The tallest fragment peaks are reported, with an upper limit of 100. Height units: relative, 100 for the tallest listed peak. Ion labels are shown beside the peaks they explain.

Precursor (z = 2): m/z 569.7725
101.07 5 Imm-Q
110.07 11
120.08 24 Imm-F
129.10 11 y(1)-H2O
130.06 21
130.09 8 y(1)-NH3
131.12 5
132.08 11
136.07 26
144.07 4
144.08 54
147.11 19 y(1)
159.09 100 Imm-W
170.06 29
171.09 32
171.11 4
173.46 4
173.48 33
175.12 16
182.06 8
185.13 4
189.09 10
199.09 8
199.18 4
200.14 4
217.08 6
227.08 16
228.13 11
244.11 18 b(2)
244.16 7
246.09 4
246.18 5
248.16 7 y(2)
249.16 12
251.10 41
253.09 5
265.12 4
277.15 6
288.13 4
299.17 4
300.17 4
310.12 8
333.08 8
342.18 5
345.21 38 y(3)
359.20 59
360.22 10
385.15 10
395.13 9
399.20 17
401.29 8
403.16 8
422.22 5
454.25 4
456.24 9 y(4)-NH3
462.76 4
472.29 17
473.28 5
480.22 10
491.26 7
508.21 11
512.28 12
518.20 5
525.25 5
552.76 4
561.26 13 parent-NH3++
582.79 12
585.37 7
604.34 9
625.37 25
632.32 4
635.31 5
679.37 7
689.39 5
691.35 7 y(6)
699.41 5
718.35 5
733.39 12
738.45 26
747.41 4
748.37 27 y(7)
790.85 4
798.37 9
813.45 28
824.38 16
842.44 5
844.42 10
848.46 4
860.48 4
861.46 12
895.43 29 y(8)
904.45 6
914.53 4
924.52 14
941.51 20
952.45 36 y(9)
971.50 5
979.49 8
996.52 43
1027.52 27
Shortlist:
1. WGFGSMQPTK [almost certain, 99%]
Elemental formula: C52H75N13O14S
Share of listed intensity explained: 26%
Backbone bonds with an ion: 7 of 9
Neutral mass: 1137.530 Da

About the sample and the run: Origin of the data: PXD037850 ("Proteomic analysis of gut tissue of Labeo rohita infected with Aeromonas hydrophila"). The sample is from Labeo rohita. Recorded for this sample: material: intestine tissue; treatment: vehicle (PBS injection); time: 48 hours post infection. The sample was digested using trypsin. How were the spectra acquired? On Orbitrap Fusion, using HCD.